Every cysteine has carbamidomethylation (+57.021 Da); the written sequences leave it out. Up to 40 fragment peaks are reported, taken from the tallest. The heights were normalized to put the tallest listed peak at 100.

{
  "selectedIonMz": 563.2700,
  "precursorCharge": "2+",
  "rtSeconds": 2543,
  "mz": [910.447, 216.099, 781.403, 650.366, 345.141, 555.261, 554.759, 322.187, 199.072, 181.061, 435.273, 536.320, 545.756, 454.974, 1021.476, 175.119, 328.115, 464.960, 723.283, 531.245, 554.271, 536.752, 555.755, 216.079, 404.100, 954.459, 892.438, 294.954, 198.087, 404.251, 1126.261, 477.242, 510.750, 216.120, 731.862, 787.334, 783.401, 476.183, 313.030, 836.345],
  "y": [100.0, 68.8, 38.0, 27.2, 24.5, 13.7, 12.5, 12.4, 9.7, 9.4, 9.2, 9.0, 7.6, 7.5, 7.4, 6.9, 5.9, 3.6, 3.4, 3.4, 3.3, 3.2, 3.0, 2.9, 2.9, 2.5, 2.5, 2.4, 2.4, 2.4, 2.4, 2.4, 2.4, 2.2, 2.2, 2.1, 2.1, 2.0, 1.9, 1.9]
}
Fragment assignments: 175.119 is y_1 +R, 322.187 is y_2 +F, 435.273 is y_3 +L, 536.320 is y_4 +T, 650.366 is y_5 +N, 781.403 is y_6 +M, 910.447 is y_7 +E, 216.099 is b_2 +SQ, 345.141 is b_3 +E, 476.183 is b_4 +M, 892.438 is y_7-18, 1021.476 is y_8-17, 510.750 is y_8-18^2, 198.087 is b_2-18, 199.072 is b_2-17, 328.115 is b_3-17, 787.334 is b_7-17, 554.271 is precursor-18^2, 554.759 is precursor-17^2, 555.261 is precursor-17^2 iso1
Ranking: {"SQEMNTLFR": 0.99}
PTMs: none; Calculated mass: 1124.5284 Da; Mass error: -2.7 ppm; Explained intensity: 84%; Bonds covered: 7 of 8; Neutral mass: 1124.525 Da; Order not fixed by the main ion series: S1-Q2

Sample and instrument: Species sampled: Homo sapiens. Precursors were fragmented using HCD.